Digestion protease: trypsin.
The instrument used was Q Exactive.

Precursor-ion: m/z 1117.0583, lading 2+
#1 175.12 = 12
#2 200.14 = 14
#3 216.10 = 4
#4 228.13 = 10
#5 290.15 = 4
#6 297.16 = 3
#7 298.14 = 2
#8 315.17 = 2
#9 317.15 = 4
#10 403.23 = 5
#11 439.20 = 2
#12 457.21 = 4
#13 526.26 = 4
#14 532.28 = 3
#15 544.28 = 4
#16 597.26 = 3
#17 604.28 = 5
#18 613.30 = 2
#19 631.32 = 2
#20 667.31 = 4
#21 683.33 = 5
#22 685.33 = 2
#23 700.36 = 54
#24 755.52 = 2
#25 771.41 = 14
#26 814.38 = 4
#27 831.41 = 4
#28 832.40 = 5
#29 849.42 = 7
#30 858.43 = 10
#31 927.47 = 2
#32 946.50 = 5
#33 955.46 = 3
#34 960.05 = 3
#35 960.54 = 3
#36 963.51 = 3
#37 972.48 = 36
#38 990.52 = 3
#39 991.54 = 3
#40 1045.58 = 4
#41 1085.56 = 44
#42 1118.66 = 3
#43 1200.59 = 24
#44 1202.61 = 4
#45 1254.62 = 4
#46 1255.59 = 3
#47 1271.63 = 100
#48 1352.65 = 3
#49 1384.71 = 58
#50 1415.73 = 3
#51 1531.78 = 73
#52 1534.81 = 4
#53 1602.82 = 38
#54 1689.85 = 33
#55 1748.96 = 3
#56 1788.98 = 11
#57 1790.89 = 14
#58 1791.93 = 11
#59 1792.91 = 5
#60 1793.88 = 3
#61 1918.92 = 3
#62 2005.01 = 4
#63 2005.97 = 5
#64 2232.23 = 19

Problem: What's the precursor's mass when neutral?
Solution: Neutral mass = 2 × (m/z − 1.00728) = 2232.102 Da.

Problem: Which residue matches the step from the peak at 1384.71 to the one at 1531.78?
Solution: Gap 147.07: phenylalanine (F), residue mass 147.07.

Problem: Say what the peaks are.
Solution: 1271.63 = y12, 1531.78 = y14, 1384.71 = y13, 700.36 = y6, 1085.56 = y10, 1602.82 = y15, 972.48 = y9, 1689.85 = y16, 1200.59 = y11, 1790.89 = y17, 771.41 = y7, 200.14 = a2, 175.12 = y1, 858.43 = y8, 228.13 = b2, 849.42 = b8, 2005.97 = y19, 403.23 = y3, 683.33 = y6-17, 544.28 = b5, 317.15 = internal SQT, 831.41 = b8-18, 290.15 = y2, 526.26 = b5-18, 216.10 = internal SQ, 955.46 = y9-17, 297.16 = b3-18, 532.28 = y4, 298.14 = b3-17, 613.30 = b6-18, 315.17 = b3

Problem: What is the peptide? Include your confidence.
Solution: NISQTSAFIADINSAPAEIDR
Reliability: 99%
Competing matches: nothing close

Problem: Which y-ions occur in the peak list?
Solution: y1, y2, y3, y4, y6, y7, y8, y9, y10, y11, y12, y13, y14, y15, y16, y17 and y19.

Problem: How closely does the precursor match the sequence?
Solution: The expected m/z is 1117.0584, making the error -0.1 ppm.

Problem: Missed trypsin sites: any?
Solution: No site was missed.

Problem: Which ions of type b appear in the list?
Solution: b2, b3, b5 and b8.